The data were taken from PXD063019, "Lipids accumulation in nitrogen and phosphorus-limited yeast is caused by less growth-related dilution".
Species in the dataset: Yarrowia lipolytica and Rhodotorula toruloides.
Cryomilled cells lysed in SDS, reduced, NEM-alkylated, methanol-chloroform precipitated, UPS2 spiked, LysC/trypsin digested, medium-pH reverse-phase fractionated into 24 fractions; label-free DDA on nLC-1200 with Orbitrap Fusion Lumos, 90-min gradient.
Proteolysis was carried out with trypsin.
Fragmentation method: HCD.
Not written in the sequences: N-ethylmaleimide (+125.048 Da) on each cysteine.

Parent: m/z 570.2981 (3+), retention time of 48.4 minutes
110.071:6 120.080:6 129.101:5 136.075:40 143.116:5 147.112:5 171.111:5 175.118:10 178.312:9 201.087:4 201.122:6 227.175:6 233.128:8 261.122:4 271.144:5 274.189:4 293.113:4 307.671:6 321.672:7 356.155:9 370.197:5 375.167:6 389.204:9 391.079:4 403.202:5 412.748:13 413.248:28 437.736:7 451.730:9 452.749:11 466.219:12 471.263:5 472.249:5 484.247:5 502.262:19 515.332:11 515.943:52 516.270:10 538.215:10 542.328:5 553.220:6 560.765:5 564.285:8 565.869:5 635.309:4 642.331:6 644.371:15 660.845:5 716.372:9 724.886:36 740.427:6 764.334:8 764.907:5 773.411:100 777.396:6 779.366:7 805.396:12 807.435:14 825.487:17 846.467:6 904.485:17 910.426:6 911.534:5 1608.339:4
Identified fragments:
| m/z | ion |
|---|---|
| 175.118 | y(1) +R |
| 274.189 | y(2) +V |
| 515.332 | y(4) +QL |
| 644.371 | y(5) +E |
| 807.435 | y(6) +Y |
| 904.485 | y(7) +P |
| 452.749 | y(7)^2+ |
| 660.845 | y(10)^2+ +RPY |
| 724.886 | y(11)^2+ +Q |
| 773.411 | y(12)^2+ +P |
| 515.943 | y(12)^3+ |
| 261.122 | b(2) +YP |
| 642.331 | b(5) +QRP |
| 321.672 | b(5)^2+ |
| 805.396 | b(6) +Y |
| 403.202 | b(6)^2+ |
| 451.730 | b(7)^2+ +P |
| 716.372 | y(11)-NH3^2+ |
| 764.907 | y(12)-NH3^2+ |
| 233.128 | a(2) |
| 564.285 | p-H2O^3+ |
| 293.113 | int(YE) |
| 136.075 | Imm-Y |
Possible identities:
* YPQRPYPYEQLVR, firm, 99%
Modifications: none
Chemical formula: C80H117N21O21
Monoisotopic mass: 1707.8733 Da
Matched intensity: 57%
Precursor neutral mass: 1707.872 Da